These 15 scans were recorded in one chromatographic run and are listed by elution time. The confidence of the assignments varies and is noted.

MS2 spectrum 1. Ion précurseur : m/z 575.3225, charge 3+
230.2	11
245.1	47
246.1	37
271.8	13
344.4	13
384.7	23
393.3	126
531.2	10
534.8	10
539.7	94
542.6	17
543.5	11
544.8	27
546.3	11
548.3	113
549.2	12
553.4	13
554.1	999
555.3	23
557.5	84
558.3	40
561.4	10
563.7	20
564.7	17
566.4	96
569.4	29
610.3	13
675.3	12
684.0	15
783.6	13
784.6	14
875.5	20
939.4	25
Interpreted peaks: 939.4 -> y6; 393.3 -> b4++; 557.5 -> b7++ +SLE; 569.4 -> precursor-H2O+++
Best hit: (+229.16)-RRQDSLESM(+15.99)K(+229.16)
Reliability: 90%
Not ruled out: none
Molecular formula: C65[13C]8H128N20[15N]2O23S
Precursor mass error: +0.2 ppm
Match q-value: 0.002
Protein's organism: Mus musculus
Observed mass: 1722.946 Da

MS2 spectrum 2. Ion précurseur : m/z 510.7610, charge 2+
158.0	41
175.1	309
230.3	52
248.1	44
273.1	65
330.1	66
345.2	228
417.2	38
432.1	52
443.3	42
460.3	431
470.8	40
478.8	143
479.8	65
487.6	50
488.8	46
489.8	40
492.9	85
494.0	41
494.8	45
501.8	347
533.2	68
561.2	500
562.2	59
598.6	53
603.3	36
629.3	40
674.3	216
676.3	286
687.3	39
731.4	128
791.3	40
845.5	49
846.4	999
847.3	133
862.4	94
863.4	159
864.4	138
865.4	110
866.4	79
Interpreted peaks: 175.1 -> y1 +R; 460.3 -> y4 +LGD; 676.3 -> y6 +SE; 345.2 -> b1 +(+229.16)-D; 432.1 -> b2 +S; 561.2 -> b3 +E; 674.3 -> b4 +L; 731.4 -> b5 +G; 846.4 -> b6 +D; 158.0 -> y1-NH3; 273.1 -> y2-NH3; 330.1 -> y3-NH3; 443.3 -> y4-NH3; 533.2 -> a3; 501.8 -> precursor-H2O++; 562.2 -> b3 13C; 847.3 -> b6 13C
Best hit: (+229.16)-DSELGDR
Reliability: 98%
Not ruled out: none
Molecular formula: C38[13C]4H70N11[15N]O17
Precursor mass error: -1.2 ppm
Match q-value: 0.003
Protein's organism: Mus musculus
Observed mass: 1019.507 Da

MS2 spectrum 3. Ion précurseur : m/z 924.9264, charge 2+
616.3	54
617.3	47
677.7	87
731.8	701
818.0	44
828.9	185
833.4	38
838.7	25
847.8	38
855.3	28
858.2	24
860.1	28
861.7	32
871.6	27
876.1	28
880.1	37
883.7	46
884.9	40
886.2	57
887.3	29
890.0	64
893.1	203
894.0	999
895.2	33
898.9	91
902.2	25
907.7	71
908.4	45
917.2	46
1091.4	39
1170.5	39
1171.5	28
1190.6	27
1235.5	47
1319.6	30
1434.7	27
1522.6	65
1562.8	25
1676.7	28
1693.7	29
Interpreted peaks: 616.3 -> b4
Best hit: (+229.16)-AAEDM(+15.99)PEAEQDLER
Reliability: 60%
Not ruled out: none
Observed mass: 1847.838 Da

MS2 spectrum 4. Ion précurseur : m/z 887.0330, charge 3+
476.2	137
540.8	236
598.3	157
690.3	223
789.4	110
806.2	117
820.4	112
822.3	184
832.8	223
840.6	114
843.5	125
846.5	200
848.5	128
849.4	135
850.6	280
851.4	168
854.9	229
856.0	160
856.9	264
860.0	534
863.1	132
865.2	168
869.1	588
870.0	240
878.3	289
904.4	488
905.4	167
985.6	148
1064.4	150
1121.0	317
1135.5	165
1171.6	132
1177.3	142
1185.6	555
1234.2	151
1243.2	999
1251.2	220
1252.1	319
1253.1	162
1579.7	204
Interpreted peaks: 540.8 -> y8++; 598.3 -> y9++ +D; 878.3 -> y14++; 985.6 -> y16++ +VD; 1135.5 -> y19++ +NGE; 789.4 -> b5; 904.4 -> b6 +D; 1064.4 -> b7 +C(+57.02); 1579.7 -> b12; 854.9 -> b13++ +E; 1121.0 -> b17++; 1185.6 -> b18++ +E; 1243.2 -> b19++ +D; 1234.2 -> b19-H2O++; 476.2 -> a2 or y7++; 690.3 -> b4 or y5-H2O; 905.4 -> b6 13C
Best hit: (+229.16)-C(+57.02)NGEVDC(+57.02)ITGEDESRC(+57.02)EEDR
Reliability: 99%
Not ruled out: none
Molecular formula: C98[13C]4H164N31[15N]O45S3
Precursor mass error: -0.9 ppm
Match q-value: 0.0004
Protein's organism: Mus musculus
Observed mass: 2658.077 Da

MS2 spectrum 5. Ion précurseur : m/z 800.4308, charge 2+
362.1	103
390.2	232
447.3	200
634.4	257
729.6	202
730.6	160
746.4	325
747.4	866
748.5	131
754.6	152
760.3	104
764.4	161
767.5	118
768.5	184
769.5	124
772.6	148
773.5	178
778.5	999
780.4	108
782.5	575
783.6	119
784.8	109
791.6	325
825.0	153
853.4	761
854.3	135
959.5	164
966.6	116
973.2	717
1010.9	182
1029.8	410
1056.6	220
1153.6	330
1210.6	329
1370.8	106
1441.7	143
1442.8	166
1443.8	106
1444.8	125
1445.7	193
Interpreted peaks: 634.4 -> y4; 747.4 -> y5 +I; 959.5 -> y7 +PD; 1056.6 -> y8 +P; 1153.6 -> y9 +P; 1210.6 -> y10 +G; 390.2 -> b1 +(+229.16)-C(+57.02); 447.3 -> b2 +G; 853.4 -> b6; 966.6 -> b7 +I; 362.1 -> a1; 791.6 -> precursor-H2O++; 748.5 -> y5 13C; 854.3 -> b6 13C
Best hit: (+229.16)-C(+57.02)GPPPDISNGK(+229.16)
Reliability: 99%
Not ruled out: none
Molecular formula: C63[13C]8H116N16[15N]2O21S
Precursor mass error: -1.4 ppm
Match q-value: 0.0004
Observed mass: 1598.847 Da

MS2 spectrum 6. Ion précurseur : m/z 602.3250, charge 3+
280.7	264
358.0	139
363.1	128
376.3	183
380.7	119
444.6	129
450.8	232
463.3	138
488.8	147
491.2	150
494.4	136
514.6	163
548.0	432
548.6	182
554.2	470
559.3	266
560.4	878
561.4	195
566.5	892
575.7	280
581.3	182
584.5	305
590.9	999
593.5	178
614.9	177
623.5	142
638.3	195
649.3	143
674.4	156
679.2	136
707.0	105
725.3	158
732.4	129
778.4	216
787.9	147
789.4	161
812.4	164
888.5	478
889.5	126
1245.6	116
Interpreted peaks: 376.3 -> y1 +K(+229.16); 463.3 -> y2 +S; 560.4 -> y3 +P; 280.7 -> y3++; 674.4 -> y4 +N; 732.4 -> b4; 789.4 -> b5 +G; 888.5 -> b6 +V; 566.5 -> b8++ +NE; 1245.6 -> b9 +N; 623.5 -> b9++; 561.4 -> y3 13C; 889.5 -> b6 13C
Best hit: (+229.16)-QTC(+57.02)LGVNENPSK(+229.16)
Reliability: 99%
Not ruled out: none
Molecular formula: C70[13C]8H131N19[15N]2O25S
Precursor mass error: -1.3 ppm
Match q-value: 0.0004
Protein's organism: Mus musculus
Observed mass: 1803.953 Da

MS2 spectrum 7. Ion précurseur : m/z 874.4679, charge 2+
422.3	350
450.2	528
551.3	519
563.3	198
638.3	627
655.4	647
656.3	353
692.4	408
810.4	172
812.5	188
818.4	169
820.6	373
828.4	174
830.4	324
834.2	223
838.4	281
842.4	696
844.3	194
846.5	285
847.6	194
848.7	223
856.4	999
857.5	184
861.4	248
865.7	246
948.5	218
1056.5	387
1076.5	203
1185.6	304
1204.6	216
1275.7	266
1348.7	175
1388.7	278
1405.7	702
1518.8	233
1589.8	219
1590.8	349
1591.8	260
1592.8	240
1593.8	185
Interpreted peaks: 1056.5 -> y9; 1185.6 -> y10 +E; 1348.7 -> y11 +Y; 1405.7 -> y12 +G; 563.3 -> b3 +(+229.16)-LGY; 692.4 -> b4 +E; 820.6 -> b5 +Q; 948.5 -> b6 +Q; 1076.5 -> b7 +Q; 1204.6 -> b8 +Q; 1275.7 -> b9 +A; 1388.7 -> b10 +L; 655.4 -> y6-NH3; 865.7 -> precursor-H2O++; 656.3 -> y6-NH3 13C
Best hit: (+229.16)-LGYEQQQQALQGR
Reliability: 99%
Not ruled out: none
Molecular formula: C72[13C]4H123N22[15N]O24
Precursor mass error: -0.2 ppm
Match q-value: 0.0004
Protein's organism: Mus musculus
Observed mass: 1746.921 Da

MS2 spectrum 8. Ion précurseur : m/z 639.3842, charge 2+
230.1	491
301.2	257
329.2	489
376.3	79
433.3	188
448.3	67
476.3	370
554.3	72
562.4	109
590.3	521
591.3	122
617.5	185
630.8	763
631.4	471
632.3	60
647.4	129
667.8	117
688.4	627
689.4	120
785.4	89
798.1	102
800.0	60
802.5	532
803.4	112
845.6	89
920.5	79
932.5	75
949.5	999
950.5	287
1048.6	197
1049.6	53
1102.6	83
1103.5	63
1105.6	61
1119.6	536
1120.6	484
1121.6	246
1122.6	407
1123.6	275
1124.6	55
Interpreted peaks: 376.3 -> y1 +K(+229.16); 433.3 -> y2 +G; 631.4 -> y4 +PT; 688.4 -> y5 +G; 802.5 -> y6 +N; 949.5 -> y7 +F; 329.2 -> b1 +(+229.16)-V; 476.3 -> b2 +F; 590.3 -> b3 +N; 647.4 -> b4 +G; 845.6 -> b6 +PT; 785.4 -> y6-NH3; 932.5 -> y7-NH3; 301.2 -> a1; 448.3 -> a2; 562.4 -> a3; 630.8 -> precursor-H2O++; 591.3 -> b3 13C; 632.3 -> y4 13C; 689.4 -> y5 13C; 803.4 -> y6 13C; 950.5 -> y7 13C
Best hit: (+229.16)-VFNGPTGK(+229.16)
Reliability: 99%
Not ruled out: none
Molecular formula: C53[13C]8H98N12[15N]2O15
Precursor mass error: -0.5 ppm
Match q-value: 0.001
Observed mass: 1276.754 Da

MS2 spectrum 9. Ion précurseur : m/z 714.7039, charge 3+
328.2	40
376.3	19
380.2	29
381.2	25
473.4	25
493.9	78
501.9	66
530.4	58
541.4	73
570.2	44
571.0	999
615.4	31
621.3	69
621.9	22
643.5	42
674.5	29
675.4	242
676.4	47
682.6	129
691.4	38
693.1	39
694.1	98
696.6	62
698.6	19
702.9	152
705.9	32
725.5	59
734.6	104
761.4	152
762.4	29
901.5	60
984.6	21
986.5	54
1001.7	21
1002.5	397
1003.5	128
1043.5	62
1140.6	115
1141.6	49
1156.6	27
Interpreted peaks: 761.4 -> y7; 986.5 -> y9 +PQ; 493.9 -> y9++; 1043.5 -> y10 +G; 1140.6 -> y11 +P; 571.0 -> y11++; 621.3 -> y12++ +T; 734.6 -> y14++ +PE; 675.4 -> b4; 901.5 -> b6 +PE; 1002.5 -> b7 +T; 1156.6 -> b9 +PG; 691.4 -> b11++ +PQ; 682.6 -> b11-H2O++; 676.4 -> b4 13C; 762.4 -> y7 13C; 1003.5 -> b7 13C; 1141.6 -> y11 13C
Best hit: (+229.16)-VQFAPETPGPQPSAETTR
Reliability: 90%
Not ruled out: none
Molecular formula: C91[13C]4H149N24[15N]O31
Precursor mass error: -2.7 ppm
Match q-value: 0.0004
Protein's organism: Mus musculus
Observed mass: 2141.090 Da

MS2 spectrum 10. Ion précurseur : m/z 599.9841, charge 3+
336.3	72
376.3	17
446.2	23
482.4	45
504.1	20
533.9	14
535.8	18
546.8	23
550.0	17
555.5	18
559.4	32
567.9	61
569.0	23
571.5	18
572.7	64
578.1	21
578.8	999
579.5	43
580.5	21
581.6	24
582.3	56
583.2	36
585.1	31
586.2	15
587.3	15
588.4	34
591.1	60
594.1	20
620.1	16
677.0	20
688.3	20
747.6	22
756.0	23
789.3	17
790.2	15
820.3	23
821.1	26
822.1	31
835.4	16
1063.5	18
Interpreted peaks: 446.2 -> y4; 559.4 -> y5 +I; 835.4 -> y7 +M(+15.99)E; 756.0 -> b11++; 546.8 -> b7-H2O++
Best hit: (+229.16)-IRGDYEM(+15.99)EIASLR
Reliability: 90%
Not ruled out: none
Molecular formula: C74[13C]4H129N20[15N]O25S
Precursor mass error: +0.6 ppm
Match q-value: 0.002
Protein's organism: Mus musculus
Observed mass: 1796.930 Da

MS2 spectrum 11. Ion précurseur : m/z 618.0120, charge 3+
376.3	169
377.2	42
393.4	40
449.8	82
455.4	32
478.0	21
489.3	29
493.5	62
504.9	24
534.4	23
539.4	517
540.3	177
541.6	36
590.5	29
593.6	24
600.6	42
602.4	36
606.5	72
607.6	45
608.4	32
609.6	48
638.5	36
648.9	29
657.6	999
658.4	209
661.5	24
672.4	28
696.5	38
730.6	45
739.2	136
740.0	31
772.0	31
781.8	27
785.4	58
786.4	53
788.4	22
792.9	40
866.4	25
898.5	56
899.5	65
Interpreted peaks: 376.3 -> y1 +K(+229.16); 539.4 -> y2 +Y; 638.5 -> y3 +V; 534.4 -> y7++; 672.4 -> b4; 785.4 -> b5 +I; 898.5 -> b6 +L; 449.8 -> b6++; 657.6 -> b10++; 739.2 -> b11++ +Y; 377.2 -> y1 13C; 540.3 -> y2 13C
Best hit: (+229.16)-NAQEILSDNVYK(+229.16)
Reliability: 99%
Not ruled out: none
Molecular formula: C76[13C]8H136N18[15N]2O26
Precursor mass error: -0.1 ppm
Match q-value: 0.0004
Protein's organism: Mus musculus
Observed mass: 1851.014 Da

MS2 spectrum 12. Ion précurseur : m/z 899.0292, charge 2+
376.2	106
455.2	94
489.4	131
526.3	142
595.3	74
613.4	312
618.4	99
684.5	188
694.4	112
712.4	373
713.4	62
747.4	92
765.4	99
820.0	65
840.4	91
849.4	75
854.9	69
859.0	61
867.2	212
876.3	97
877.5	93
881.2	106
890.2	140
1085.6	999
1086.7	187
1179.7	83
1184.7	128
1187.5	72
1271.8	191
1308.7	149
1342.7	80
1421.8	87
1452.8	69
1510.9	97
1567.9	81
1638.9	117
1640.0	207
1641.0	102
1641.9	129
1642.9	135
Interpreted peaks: 376.2 -> y1 +K(+229.16); 489.4 -> y2 +L; 618.4 -> y3 +E; 747.4 -> y4 +E; 1085.6 -> y7 +PLQ; 1184.7 -> y8 +V; 1271.8 -> y9 +S; 1342.7 -> y10 +A; 1510.9 -> y12 +PA; 455.2 -> b3 +(+229.16)-GPA; 526.3 -> b4 +A; 613.4 -> b5 +S; 712.4 -> b6 +V; 1179.7 -> b10; 1308.7 -> b11 +E; 1421.8 -> b12 +L; 595.3 -> b5-H2O; 694.4 -> b6-H2O; 890.2 -> precursor-H2O++; 713.4 -> b6 13C; 1086.7 -> y7 13C
Best hit: (+229.16)-GPAASVPLQEELK(+229.16)
Reliability: 99%
Not ruled out: none
Molecular formula: C75[13C]8H139N17[15N]2O24
Precursor mass error: -0.6 ppm
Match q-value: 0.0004
Protein's organism: Mus musculus
Observed mass: 1796.044 Da

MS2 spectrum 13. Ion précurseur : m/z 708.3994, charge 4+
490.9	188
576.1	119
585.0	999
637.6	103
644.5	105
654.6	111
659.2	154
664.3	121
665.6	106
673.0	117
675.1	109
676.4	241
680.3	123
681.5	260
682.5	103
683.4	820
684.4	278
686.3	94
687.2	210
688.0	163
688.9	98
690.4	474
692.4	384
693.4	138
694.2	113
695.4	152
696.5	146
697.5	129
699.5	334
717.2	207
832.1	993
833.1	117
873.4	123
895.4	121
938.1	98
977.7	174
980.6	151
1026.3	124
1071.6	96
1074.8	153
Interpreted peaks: 585.0 -> y11++; 977.7 -> y19++; 1026.3 -> y20++ +P; 1074.8 -> y21++ +P; 683.4 -> b5; 832.1 -> b15++; 1071.6 -> y10 or b9; 684.4 -> b5 13C
Best hit: (+229.16)-ADPGIPPPPRAPAPVPPGTVTQVDVR
Reliability: 90%
Not ruled out: none
Molecular formula: C125[13C]4H209N34[15N]O36
Precursor mass error: -0.7 ppm
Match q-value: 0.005
Protein's organism: Mus musculus
Observed mass: 2829.568 Da

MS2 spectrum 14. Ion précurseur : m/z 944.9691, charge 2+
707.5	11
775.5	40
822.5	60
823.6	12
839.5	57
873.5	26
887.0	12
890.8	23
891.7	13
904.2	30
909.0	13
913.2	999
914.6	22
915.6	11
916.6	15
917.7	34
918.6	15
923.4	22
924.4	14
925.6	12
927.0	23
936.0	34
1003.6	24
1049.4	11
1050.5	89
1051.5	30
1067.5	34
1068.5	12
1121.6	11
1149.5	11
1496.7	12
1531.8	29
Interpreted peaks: 839.5 -> y7; 1067.5 -> y9 +ID; 1050.5 -> b7; 936.0 -> precursor-H2O++; 1051.5 -> b7 13C; 1068.5 -> y9 13C
Best hit: (+229.16)-YGQEDIDVM(+15.99)GLTFR
Reliability: 90%
Not ruled out: none
Molecular formula: C80[13C]4H130N19[15N]O27S
Precursor mass error: -0.2 ppm
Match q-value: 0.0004
Protein's organism: Mus musculus
Observed mass: 1887.924 Da

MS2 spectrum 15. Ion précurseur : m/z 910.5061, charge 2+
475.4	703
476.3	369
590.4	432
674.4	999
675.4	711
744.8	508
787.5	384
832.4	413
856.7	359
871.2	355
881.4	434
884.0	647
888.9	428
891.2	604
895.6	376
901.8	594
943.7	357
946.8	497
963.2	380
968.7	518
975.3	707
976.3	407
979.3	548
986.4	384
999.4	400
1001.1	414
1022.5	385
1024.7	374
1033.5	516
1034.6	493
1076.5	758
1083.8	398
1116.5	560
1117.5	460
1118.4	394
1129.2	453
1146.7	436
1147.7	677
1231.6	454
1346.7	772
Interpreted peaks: 475.4 -> y2 +VK(+229.16); 590.4 -> y3 +D; 1033.5 -> y7; 1146.7 -> y8 +I; 674.4 -> b4; 787.5 -> b5 +I; 901.8 -> precursor-H2O++
Best hit: (+229.16)-SLEDILTNDDVK(+229.16)
Reliability: 90%
Not ruled out: none
Molecular formula: C73[13C]8H136N16[15N]2O28
Precursor mass error: -0.2 ppm
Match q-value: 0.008
Protein's organism: Mus musculus
Observed mass: 1818.998 Da

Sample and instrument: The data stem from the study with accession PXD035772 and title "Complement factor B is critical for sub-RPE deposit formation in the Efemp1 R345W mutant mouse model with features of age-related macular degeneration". Species sampled: Mus musculus. Proteins were proteolysed with trypsin. Mass spectrometer: Orbitrap Fusion Lumos. Fragmentation method: CID. Fragment masses are of low resolution, good to about 0.5 m/z.